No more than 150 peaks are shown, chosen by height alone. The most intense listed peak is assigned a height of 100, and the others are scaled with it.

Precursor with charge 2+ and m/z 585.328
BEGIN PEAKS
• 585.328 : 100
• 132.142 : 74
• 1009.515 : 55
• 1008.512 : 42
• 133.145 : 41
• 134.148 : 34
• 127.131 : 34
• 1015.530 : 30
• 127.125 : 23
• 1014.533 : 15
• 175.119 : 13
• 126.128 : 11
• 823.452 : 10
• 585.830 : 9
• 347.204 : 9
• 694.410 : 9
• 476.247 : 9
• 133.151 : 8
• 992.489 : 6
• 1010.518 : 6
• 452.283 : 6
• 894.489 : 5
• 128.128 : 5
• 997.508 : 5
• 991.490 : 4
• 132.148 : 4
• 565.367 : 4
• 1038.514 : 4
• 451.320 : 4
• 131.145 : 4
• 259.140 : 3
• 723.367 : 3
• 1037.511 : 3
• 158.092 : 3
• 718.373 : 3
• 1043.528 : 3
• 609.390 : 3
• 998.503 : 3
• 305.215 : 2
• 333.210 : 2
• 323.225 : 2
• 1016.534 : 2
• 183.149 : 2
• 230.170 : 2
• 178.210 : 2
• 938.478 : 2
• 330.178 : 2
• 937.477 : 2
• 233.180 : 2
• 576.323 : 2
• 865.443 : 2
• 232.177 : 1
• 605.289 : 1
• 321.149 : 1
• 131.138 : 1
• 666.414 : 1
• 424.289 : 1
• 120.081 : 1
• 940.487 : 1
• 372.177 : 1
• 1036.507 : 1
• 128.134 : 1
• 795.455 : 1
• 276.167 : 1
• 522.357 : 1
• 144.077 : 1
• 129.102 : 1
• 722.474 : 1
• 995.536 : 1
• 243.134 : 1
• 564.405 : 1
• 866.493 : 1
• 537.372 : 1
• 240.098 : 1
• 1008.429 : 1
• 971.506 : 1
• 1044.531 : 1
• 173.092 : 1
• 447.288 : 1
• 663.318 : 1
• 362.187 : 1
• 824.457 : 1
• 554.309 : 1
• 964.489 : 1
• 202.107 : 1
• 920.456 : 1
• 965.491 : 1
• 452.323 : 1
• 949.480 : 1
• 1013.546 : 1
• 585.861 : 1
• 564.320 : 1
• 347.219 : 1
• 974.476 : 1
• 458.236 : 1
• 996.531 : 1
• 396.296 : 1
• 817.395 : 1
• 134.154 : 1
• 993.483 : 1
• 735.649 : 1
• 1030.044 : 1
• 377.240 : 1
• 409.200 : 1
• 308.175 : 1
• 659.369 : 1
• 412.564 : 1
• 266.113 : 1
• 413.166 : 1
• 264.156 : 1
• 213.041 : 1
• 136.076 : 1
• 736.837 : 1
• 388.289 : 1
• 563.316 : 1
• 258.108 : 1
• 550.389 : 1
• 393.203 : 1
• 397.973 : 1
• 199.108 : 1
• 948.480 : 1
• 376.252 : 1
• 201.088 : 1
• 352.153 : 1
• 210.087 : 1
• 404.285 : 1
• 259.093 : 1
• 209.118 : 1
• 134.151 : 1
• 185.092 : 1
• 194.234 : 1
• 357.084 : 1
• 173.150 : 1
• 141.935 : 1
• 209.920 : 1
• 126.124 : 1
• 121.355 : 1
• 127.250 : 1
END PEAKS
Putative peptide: (+304.21)-FLEEATR
Confidence: 99%
Not ruled out: none
Modified residues: a TMTpro tag on the N-terminus
Molecular formula: C46[13C]7H85N11[15N]2O16
Matched intensity: 64%
Matched peaks: 120.08 [imm. F] | 126.12 [reporter] | 126.13 [reporter] | 127.13 [reporter] | 127.13 [reporter] | 128.13 [reporter] | 128.13 [reporter] | 131.14 [reporter] | 131.15 [reporter] | 132.14 [reporter] | 132.15 [reporter] | 133.15 [reporter] | 133.15 [reporter] | 134.15 [reporter] | 134.15 [reporter] | 134.15 [reporter] | 158.09 [y1-NH3] | 175.12 [y1] | 259.14 [y2-NH3] | 276.17 [y2] | 305.22 [intact tag] | 330.18 [y3-NH3] | 347.20 [y3] | 372.18 [LEE internal] | 424.29 [a1] | 452.28 [b1] | 458.24 [y4-H2O] | 476.25 [y4] | 537.37 [a2] | 565.37 [b2] | 576.32 [p-H2O^2+] | 585.33 [p^2+] | 585.83 [p^2+ isotope] | 605.29 [y5] | 666.41 [a3] | 694.41 [b3] | 718.37 [y6] | 795.46 [a4] | 823.45 [b4] | 824.46 [b4 isotope] | 866.49 [a5] | 894.49 [b5] | 995.54 [b6] | 996.53 [b6 isotope]

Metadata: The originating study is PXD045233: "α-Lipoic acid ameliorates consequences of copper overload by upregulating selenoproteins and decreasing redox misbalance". The sample derives from Mus musculus. The study tests whether alpha-lipoic acid (LA) mitigates copper overload in mouse 3T3-L1 preadipocytes lacking the copper transporter Atp7a, comparing it with the copper chelator bathocuproinedisulfonate (BCS). Wild type and Atp7a knockout cells were treated with or without LA or BCS for 10 days, and their proteomes were compared by TMT-labelled and DIA proteomics. The proteins underwent trypsin digestion. Fragment ions were generated by HCD.